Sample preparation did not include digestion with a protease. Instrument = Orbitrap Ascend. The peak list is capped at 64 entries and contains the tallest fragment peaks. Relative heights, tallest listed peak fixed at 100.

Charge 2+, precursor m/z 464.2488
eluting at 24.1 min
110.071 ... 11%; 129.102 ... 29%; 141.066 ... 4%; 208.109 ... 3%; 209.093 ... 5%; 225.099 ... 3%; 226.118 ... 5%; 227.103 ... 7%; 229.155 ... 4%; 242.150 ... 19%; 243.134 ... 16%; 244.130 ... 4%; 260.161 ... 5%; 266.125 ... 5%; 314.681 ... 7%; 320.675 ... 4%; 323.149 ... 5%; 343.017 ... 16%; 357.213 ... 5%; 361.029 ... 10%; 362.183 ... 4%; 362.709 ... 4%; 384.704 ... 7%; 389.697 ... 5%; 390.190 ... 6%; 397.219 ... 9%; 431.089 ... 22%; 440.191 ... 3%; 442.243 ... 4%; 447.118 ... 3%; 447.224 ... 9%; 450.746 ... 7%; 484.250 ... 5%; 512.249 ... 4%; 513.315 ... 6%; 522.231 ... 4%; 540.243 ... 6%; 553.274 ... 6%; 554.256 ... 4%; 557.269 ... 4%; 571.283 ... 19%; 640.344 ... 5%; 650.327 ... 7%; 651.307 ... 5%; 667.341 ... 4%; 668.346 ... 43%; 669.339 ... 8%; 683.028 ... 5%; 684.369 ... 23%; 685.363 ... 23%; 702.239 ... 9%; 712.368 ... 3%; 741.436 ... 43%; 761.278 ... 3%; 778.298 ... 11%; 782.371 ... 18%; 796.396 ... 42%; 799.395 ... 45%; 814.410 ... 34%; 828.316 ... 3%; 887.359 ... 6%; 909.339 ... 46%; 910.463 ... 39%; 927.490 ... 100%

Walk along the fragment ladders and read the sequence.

The neutral mass is 926.483 Da for the 2+ precursor at m/z 464.2488.

y ions read from the C-terminal end; the starting point is water plus a proton (19.018):
y2 260.161: +241.143 = a mass that would fit L/I + Q
y3 397.219: +137.058 = H
y4 484.250: +87.031 = S
y5 571.283: +87.033 = S
y6 684.369: +113.086 = L/I
y7 799.395: +115.026 = D
Whole peptide (MH+) minus the last y ion: 128.10 = K

b series, read from the N-terminus, beginning at a proton (1.007):
b2 244.130: +243.123 = a mass that would fit D + K, or R + S
b3 357.213: +113.083 = L/I
b? 796.396: +439.183 = a gap, not read here
Delta (MH+ - H2O - last b): 113.08 = L/I

Across the two ladders, b 796.396 to the complement of y 260.161: 128.06 = Q

Peptide match KDLSSHQL; calc. mass 926.482 Da. The ladders do not distinguish L from I.

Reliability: 99%
Labelled peaks:
110.07: immonium H
226.12: b2-H2O
227.10: b2-NH3
242.15: y2-H2O
243.13: y2-NH3
244.13: b2
260.16: y2
357.21: b3
389.70: b7-H2O++
390.19: b7-NH3++
397.22: y3
440.19: int(SSHQ)
484.25: y4
553.27: y5-H2O
554.26: y5-NH3
571.28: y5
650.33: b6-H2O
651.31: b6-NH3
667.34: y6-NH3
684.37: y6
782.37: y7-NH3
796.40: b7
799.40: y7
927.49: precursor